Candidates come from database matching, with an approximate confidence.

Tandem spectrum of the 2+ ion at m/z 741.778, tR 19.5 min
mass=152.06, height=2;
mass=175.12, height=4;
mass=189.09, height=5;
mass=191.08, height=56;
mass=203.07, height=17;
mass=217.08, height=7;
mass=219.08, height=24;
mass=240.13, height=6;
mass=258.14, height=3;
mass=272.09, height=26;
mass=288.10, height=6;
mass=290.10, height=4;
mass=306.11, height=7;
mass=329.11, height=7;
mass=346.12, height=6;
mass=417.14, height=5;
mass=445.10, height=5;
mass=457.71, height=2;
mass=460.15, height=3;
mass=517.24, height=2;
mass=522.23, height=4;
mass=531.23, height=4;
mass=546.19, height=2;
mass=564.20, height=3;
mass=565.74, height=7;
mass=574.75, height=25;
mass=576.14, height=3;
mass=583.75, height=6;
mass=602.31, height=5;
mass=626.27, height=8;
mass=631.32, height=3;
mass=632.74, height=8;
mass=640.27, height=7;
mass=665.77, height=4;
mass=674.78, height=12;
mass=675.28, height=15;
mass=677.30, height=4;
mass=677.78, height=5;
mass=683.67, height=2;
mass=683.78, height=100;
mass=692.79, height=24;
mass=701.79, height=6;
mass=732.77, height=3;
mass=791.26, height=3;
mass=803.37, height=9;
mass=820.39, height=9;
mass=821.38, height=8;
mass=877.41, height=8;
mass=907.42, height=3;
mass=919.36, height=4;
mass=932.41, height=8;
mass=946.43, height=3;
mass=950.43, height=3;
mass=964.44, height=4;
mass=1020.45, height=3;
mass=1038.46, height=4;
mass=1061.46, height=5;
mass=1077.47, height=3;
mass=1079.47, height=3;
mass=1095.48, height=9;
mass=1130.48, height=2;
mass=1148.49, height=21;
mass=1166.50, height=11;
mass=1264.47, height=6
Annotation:
* 445.10 = y4
* 576.14 = y5 +M
* 791.26 = y7 +KS
* 919.36 = y8 +K
* 1264.47 = y11 +SEE
* 632.74 = y11++
* 219.08 = b2 +SM
* 306.11 = b3 +S
* 564.20 = b5 +EE
* 820.39 = b7 +KK
* 907.42 = b8 +S
* 1038.46 = b9 +M
* 1095.48 = b10 +G
* 203.07 = y2-H3PO4
* 290.10 = y3-H3PO4
* 821.38 = y8-H3PO4
* 950.43 = y9-H3PO4
* 1079.47 = y10-H3PO4
* 1166.50 = y11-H3PO4
* 583.75 = y11-H3PO4++
* 288.10 = b3-H2O
* 417.14 = b4-H2O
* 546.19 = b5-H2O
* 1020.45 = b9-H2O
* 1077.47 = b10-H2O
* 626.27 = b12-H3PO4++
* 191.08 = a2
* 692.79 = precursor-H3PO4++
* 732.77 = precursor-H2O++
* 189.09 = internal SE-CO
* 217.08 = internal SE
* 240.13 = internal EK-H2O
* 258.14 = internal EK
* 346.12 = internal SEE
Possible peptides:
1. SMSEEKKSMGSS[+79.9663]D	0.70
2. SMSEEKKSMGS[+79.9663]SD	0.25
Localization is not certain.
Measured neutral mass: 1481.541 Da

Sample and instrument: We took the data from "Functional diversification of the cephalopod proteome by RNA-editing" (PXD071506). Species listed for the study: Homo sapiens and Doryteuthis pealeii. Enzymatic digestion was performed using trypsin. Setup: Orbitrap Exploris 480, HCD.